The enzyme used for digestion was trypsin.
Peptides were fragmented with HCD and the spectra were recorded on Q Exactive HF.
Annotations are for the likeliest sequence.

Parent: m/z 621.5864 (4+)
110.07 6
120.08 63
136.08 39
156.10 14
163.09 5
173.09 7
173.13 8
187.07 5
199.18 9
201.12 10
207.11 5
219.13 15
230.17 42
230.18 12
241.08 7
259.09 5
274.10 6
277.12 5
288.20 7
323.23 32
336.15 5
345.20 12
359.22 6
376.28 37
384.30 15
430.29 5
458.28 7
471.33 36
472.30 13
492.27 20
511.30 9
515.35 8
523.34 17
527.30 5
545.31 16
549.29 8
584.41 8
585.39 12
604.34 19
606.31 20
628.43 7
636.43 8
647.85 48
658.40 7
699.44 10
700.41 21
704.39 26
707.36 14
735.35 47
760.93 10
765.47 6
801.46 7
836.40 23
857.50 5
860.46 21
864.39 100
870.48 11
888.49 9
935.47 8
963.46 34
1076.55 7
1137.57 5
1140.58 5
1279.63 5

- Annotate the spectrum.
  864.39 -> b6+, 120.08 -> Imm-F, 647.85 -> y9++, 735.35 -> b5+, 230.17 -> tag ion, 376.28 -> y1+, 963.46 -> b7+, 323.23 -> y3++, 704.39 -> y10++, 836.40 -> a6+, 606.31 -> b4+, 492.27 -> b2+, 604.34 -> y8++, 707.36 -> a5+, 201.12 -> internal IS, 760.93 -> y11++, 511.30 -> y6++, 173.13 -> internal IS-CO, 935.47 -> a7+, 515.35 -> y2-NH3+, 549.29 -> b3+, 241.08 -> internal EE-H2O, 1076.55 -> b8+, 801.46 -> y12-H2O++, 628.43 -> y3-NH3+, 274.10 -> internal SGE, 857.50 -> y5-NH3+, 187.07 -> internal GE, 259.09 -> internal EE, 277.12 -> internal EF

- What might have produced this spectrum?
    [TMT6plex]-FDGGEEVLISGEFNDLRK[TMT6plex] (prob. 99%)